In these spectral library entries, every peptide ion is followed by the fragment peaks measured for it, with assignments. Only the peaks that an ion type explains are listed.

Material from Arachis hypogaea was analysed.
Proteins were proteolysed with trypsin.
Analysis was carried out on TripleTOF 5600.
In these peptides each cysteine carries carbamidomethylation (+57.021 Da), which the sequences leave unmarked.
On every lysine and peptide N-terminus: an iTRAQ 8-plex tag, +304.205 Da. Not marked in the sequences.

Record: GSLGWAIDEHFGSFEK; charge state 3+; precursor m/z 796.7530
110.0723 90 H immonium
159.0921 100 W immonium
362.2368 28 b1
431.2518 30 b2-H2O
449.2668 23 b2
619.3792 45 b4
805.4550 44 b5
871.4982 20 y5
876.4816 49 b6
961.4867 22 y14-H2O(2+)
1018.5583 22 y6
1233.6527 20 b9
P(correct): 0.99

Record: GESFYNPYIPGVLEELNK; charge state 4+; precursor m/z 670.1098
136.0747 49 Y immonium
362.2339 13 b1
367.2333 15 internal-IPGV
451.3174 100 y1
565.3654 15 y2
578.3145 25 b3
594.3594 26 y8-H2O(2+)
627.3467 15 internal-PYIPGV
678.4415 16 y3
707.3578 15 b4-H2O
888.4265 22 b5
1002.4844 32 b6
1245.5586 12 b8-NH3
1262.5774 11 b8
1375.6770 25 b9
P(correct): 0.99

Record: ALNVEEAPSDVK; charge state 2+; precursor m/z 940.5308
376.2469 8 b1
451.3152 5 y1
461.3319 1 a2
489.3270 4 b2
550.3958 3 y2
603.3759 5 b3
702.4420 4 b4
849.4875 5 y5
920.5307 3 y6
931.5114 1 precursor-H2O(2+)
932.5264 2 a6
960.5380 3 b6
1031.5795 5 b7
1178.6277 2 y8
1330.6740 3 b10
1391.7184 1 y10
1880.0414 100 precursor
P(correct): 0.99

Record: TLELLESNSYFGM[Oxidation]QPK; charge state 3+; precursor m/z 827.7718
104.0553 38 M immonium
136.0754 62 Y immonium
451.3141 100 y1
519.3382 39 b2
548.3625 81 y2
648.3878 77 b3
761.4575 58 b4
823.4707 33 y4
874.5481 67 b5
880.4958 43 y5
1003.5756 30 b6
P(correct): 0.99

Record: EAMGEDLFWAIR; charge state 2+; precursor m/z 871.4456
159.0941 4 W immonium
175.1170 7 y1
305.2098 5 intact tag
434.2503 9 b1
477.2878 3 a2
505.2848 5 b2
608.3459 3 a3
805.4685 11 y6
920.4826 4 y7
937.4152 4 b6
1050.5282 4 b7
1106.5775 3 y9
1197.5927 4 b8
1237.5985 3 y10
1308.6243 6 y11
1741.8816 100 precursor
P(correct): 0.99